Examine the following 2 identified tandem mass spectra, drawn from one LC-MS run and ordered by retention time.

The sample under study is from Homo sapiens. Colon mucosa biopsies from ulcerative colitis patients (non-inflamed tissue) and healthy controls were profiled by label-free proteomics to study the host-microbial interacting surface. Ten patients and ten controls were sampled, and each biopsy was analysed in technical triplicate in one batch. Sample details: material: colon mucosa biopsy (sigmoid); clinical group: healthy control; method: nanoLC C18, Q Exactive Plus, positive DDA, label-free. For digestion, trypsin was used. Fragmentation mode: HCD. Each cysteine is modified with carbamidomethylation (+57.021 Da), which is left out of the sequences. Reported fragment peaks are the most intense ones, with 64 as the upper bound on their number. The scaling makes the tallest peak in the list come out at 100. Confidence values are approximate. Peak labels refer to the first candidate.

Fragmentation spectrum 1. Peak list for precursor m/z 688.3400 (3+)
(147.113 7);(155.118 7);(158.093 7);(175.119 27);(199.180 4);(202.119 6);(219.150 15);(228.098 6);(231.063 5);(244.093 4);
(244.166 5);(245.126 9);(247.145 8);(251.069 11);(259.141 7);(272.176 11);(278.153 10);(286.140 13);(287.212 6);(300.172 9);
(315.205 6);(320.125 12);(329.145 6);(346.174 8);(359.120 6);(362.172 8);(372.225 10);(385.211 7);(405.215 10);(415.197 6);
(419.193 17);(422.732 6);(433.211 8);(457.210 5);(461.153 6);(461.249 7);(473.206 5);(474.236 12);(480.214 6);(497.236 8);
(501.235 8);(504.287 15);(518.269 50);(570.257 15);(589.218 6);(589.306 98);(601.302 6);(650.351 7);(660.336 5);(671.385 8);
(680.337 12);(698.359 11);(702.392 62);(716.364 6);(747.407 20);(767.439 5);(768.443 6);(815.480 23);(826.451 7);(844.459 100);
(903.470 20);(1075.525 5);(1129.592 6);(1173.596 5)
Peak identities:
158.09 → y1-NH3+
175.12 → y1+
228.10 → b2-NH3+
245.13 → b2+
329.15 → b3-NH3+
346.17 → b3+
359.12 → DDQ internal
415.20 → b4-H2O+
433.21 → b4+
461.15 → TEDD internal
461.25 → y4+
501.24 → y5-NH3+
518.27 → y5+
589.31 → y6+
660.34 → b6+
702.39 → y7+
815.48 → y8+
1173.60 → y11+
Best hit: SR[Deamidated]TSVQTEDDQLIAGQSAR [98%]

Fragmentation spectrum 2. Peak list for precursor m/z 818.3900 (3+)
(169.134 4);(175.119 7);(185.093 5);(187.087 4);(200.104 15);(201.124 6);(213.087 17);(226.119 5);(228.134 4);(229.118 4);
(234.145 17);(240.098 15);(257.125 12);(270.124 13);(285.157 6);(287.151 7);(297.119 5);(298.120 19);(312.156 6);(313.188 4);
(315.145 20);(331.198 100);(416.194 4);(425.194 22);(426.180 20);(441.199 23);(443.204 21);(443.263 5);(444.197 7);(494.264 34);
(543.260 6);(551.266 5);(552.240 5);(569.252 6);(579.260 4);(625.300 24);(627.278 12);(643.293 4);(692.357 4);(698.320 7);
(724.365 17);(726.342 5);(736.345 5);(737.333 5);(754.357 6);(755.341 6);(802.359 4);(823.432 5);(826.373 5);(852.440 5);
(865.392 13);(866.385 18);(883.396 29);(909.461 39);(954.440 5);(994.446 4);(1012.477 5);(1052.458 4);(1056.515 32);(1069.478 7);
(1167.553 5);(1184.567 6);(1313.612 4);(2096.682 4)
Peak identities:
185.09 → PS internal
200.10 → AQ internal
201.12 → VE-CO internal
213.09 → PD internal
226.12 → QP internal
228.13 → GAV internal
229.12 → VE internal
234.15 → y2+
257.13 → QQ internal
285.16 → GGAV internal
287.15 → a2+
298.12 → b2-NH3+
312.16 → PDV internal
313.19 → y3-H2O+
315.15 → b2+
331.20 → y3+
425.19 → b3-H2O+
426.18 → b3-NH3+
441.20 → PDVE internal
443.20 → b3+
494.26 → y4+
625.30 → y5+
627.28 → PDVEW internal
698.32 → PDVEWA internal
724.37 → y6+
736.35 → b6-H2O+
737.33 → b6-NH3+
754.36 → b6+
852.44 → y8+
865.39 → b7-H2O+
866.39 → b7-NH3+
883.40 → b7+
909.46 → y9+
1052.46 → b8-NH3+
1056.52 → y10+
1069.48 → b8+
1167.55 → y11-NH3+
1184.57 → y11+
Best hit: QWQPDVEWAQQFGGAVMYPSK selected as M+1 [90%]